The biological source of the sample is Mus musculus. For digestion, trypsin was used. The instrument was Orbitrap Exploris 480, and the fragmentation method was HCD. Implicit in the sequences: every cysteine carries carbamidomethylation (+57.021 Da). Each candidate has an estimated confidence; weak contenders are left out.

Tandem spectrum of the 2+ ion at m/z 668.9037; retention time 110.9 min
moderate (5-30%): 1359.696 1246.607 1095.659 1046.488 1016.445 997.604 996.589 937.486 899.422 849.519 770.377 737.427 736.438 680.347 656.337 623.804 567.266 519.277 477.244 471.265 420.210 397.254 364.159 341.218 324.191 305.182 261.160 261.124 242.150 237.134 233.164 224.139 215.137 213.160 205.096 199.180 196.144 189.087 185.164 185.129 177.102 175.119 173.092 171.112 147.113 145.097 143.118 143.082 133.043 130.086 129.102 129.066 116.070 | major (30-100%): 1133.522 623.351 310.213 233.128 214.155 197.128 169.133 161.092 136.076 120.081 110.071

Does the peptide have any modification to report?
No.

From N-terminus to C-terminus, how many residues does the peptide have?
It has 11 residues.

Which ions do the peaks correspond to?
110.071 -> imm H, 120.081 -> imm F, 129.102 -> y(1)-H2O, 130.086 -> y(1)-NH3, 147.113 -> y(1), 214.155 -> a(2), 224.139 -> b(2)-H2O, 242.150 -> b(2), 324.191 -> b(3)-NH3, 341.218 -> b(3), 364.159 -> internal PEH, 397.254 -> y(3), 471.265 -> b(4)-NH3, 477.244 -> internal LPEH, 623.351 -> y(5), 736.438 -> y(6), 849.519 -> y(7), 996.589 -> y(8), 1095.659 -> y(9)

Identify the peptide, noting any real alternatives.
QLVFLLPEHLK (prob. 99%)
Probable co-eluting peptide: TSPYPVILSFENHVDSAK [z=3] - 189.087 -> b(2), 305.182 -> y(3), 420.210 -> y(4), 519.277 -> y(5), 656.337 -> y(6), 770.377 -> y(7), 899.422 -> y(8), 1046.488 -> y(9), 1133.522 -> y(10), 1246.607 -> y(11), 1359.696 -> y(12)